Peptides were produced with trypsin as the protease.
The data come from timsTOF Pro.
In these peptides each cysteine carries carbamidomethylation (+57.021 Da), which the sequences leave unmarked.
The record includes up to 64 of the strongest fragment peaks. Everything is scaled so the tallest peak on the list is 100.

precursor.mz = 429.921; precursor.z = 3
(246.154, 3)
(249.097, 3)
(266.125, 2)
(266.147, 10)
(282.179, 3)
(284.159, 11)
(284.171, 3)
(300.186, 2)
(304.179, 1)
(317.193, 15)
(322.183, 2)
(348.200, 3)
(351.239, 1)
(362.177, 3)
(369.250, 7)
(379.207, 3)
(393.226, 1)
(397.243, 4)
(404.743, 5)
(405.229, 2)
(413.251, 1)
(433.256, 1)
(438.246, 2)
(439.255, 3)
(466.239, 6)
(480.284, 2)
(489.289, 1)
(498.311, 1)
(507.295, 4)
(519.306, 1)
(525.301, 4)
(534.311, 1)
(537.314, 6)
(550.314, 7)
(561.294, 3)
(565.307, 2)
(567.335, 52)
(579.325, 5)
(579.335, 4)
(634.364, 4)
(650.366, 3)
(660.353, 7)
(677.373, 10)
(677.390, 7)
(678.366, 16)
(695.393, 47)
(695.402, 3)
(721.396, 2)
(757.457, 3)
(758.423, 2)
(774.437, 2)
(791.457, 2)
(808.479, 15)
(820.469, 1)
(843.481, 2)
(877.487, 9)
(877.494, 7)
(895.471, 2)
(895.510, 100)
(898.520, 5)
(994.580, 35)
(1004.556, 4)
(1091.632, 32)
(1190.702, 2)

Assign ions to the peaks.
y2 +AR 246.15
y3 +A 317.19
y5 +HL 567.34
y5²⁺ 284.17
y6 +Q 695.39
y6²⁺ 348.20
y7 +L 808.48
y7²⁺ 404.74
y8 +S 895.51
y9 +V 994.58
y10 +P 1091.63
y11 +V 1190.70
b5 480.28
y4-NH3 413.25
y5-NH3 550.31
y6-NH3 678.37
y7-NH3 791.46
y8-H2O 877.49
y8-H2O²⁺ 439.26
y10-H2O²⁺ 537.31
QH internal 266.13
PVS-H2O internal 266.15
PVS internal 284.16
LQH internal 379.21
HLAA internal 393.23
PVSL internal 397.24
SLQH internal 466.24
PVSLQ internal 525.30

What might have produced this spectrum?
1) PVPVSLQHLAAR	99%